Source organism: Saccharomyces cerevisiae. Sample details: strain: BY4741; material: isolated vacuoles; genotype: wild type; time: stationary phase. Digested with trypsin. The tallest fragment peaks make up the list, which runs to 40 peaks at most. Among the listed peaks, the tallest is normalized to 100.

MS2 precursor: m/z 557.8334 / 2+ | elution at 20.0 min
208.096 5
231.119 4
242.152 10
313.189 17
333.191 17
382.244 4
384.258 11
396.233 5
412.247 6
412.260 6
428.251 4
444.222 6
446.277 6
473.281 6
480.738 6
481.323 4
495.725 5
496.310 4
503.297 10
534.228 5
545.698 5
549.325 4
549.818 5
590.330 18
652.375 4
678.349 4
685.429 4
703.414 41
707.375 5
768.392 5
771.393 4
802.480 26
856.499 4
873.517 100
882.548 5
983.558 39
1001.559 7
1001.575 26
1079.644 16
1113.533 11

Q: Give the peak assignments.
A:
| m/z | ion |
|---|---|
| 333.191 | y2 |
| 446.277 | y3 |
| 503.297 | y4 |
| 590.330 | y5 |
| 703.414 | y6 |
| 802.480 | y7 |
| 873.517 | y8 |
| 1001.575 | y9 |
| 242.152 | b2 |
| 313.189 | b3 |
| 412.260 | b4 |
| 856.499 | y8-NH3 |
| 428.251 | y8-H2O++ |
| 983.558 | y9-H2O |
| 652.375 | b7-NH3 |
| 384.258 | a4 |
| 549.325 | parent-NH3++ |
| 444.222 | int SGIW |

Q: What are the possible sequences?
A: IQAVLSGIWK
Confidence: secure, 99%

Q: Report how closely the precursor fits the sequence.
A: We calculate m/z 557.8346, so the error is -2.1 ppm.

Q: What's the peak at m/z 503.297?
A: The peak at m/z 503.297 is y4: the last 4 residues (GIWK), charge 1+.

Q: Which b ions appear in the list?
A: b2, b3 and b4.